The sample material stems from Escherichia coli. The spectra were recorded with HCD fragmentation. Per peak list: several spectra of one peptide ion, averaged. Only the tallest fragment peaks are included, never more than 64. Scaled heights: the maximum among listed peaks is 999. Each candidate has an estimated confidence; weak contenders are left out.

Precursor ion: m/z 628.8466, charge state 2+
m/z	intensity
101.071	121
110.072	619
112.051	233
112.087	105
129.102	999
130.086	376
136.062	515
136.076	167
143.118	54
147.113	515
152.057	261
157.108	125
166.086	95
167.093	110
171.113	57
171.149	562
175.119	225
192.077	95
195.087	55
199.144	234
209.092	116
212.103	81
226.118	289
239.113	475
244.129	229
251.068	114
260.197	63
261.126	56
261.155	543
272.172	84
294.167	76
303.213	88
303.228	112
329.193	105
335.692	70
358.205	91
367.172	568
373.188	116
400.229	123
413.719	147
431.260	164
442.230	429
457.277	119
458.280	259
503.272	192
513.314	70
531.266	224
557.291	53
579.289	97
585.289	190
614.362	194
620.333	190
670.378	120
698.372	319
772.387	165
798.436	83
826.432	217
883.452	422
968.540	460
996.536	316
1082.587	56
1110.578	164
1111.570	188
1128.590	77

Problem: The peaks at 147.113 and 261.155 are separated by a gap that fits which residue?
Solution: Gap 114.042: asparagine (N), residue mass 114.043.

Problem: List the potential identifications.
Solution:
1) RHYGALQGLNK (very strong)

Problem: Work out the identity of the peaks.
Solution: 101.07 (imm Q); 110.07 (imm H); 112.09 (imm R-NH3); 129.10 (y1-H2O); 130.09 (y1-NH3); 136.08 (imm Y); 147.11 (y1); 244.13 (y2-NH3); 261.16 (y2); 294.17 (b2); 413.72 (b7++); 431.26 (y4); 442.23 (b8++); 557.29 (a5); 585.29 (b5); 620.33 (p-NH3++); 670.38 (a6); 698.37 (b6); 798.44 (a7); 826.43 (b7); 883.45 (b8); 968.54 (a9); 996.54 (b9); 1082.59 (a10); 1110.58 (b10); 1111.57 (b10 M+1)

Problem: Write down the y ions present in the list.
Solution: y1, y2 and y4.

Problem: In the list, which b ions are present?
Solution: b2, b5, b6, b7, b8, b9 and b10.